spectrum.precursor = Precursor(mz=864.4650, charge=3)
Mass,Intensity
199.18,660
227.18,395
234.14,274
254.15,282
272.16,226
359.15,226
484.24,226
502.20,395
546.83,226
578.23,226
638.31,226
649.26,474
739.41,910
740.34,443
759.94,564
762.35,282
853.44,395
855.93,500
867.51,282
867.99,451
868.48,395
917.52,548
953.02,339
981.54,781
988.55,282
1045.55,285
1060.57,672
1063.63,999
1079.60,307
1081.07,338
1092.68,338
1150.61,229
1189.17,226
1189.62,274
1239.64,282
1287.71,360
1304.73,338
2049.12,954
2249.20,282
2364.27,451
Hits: {"LTGAEASGAVTDITPDVAEVHLLRR": "99%"}
Elemental formula: C111H187N33O38
Share of listed intensity explained: 50%
Bond coverage: 12 of 24
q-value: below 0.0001
Neutral mass: 2590.373 Da
Residues whose order the peaks leave open: T2-G3, T11-D12, I13-T14, P15-D16, V17-R25
Peak annotations: 199.18 -> internal-LL-28 | 227.18 -> internal-LL | 254.15 -> b3-18 | 272.16 -> b3 | 546.83 -> y9^2 | 740.34 -> b9-18 | 759.94 -> y13^2 | 867.99 -> y15^2 | 917.52 -> y16^2 | 953.02 -> y17^2 | 981.54 -> y18^2 | 1060.57 -> y20^2 | 1092.68 -> y9 | 1239.64 -> y24^2 | 1287.71 -> y11-17 | 1304.73 -> y11 | 2049.12 -> y19 | 2249.20 -> y21

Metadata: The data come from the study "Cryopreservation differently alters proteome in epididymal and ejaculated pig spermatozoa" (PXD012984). Taxon: Sus scrofa domesticus. Sperm pellets extracted in urea/thiourea/CHAPS buffer, cleaned by 1D SDS-PAGE, in-gel trypsin digestion; nanoLC C18 180 min gradient on TripleTOF 5600, data-dependent acquisition for the spectral library and SWATH for quantification. The sample: material: spermatozoa. Protease used: trypsin. The mass spectrometer was TripleTOF 5600.